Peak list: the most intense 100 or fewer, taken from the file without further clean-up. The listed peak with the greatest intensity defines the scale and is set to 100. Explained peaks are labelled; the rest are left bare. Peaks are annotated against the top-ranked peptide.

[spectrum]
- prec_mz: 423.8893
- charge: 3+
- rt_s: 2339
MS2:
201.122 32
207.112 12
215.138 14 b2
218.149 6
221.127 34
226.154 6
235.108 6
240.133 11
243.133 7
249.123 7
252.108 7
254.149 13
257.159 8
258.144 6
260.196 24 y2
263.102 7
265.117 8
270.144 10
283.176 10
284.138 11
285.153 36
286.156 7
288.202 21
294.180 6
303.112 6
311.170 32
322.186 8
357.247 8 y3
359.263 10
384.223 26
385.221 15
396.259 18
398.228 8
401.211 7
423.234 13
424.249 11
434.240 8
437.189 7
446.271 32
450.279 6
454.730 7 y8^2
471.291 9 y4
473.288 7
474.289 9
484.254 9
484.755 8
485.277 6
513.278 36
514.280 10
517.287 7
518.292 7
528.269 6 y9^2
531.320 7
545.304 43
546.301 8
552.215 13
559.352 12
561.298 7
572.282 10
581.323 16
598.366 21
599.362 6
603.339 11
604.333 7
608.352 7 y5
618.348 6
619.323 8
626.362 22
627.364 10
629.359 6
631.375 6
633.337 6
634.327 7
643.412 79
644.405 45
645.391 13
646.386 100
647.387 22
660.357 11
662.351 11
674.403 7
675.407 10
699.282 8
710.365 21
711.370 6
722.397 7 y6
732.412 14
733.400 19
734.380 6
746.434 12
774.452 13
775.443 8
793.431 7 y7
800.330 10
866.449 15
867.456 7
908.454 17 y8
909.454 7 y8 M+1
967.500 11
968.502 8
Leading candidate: ITFDANHNPIK - highly likely, 90%
Chemical formula: C57H88N16O17
Precursor mass error: -4.1 ppm
Cleavages seen: 8 of 10
Specificity: one end was not made by the enzyme

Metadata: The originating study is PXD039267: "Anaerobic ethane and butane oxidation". Conditions of this sample: organism: enrichment culture dominated by Candidatus Alkanivorans nitratireducens; material: enrichment culture cells; treatment: butane and nitrate; time: Phase 1 (nitrate reduction); setting: anaerobic bioreactor. Digestion protease: trypsin. Instrument: Q Exactive, HCD.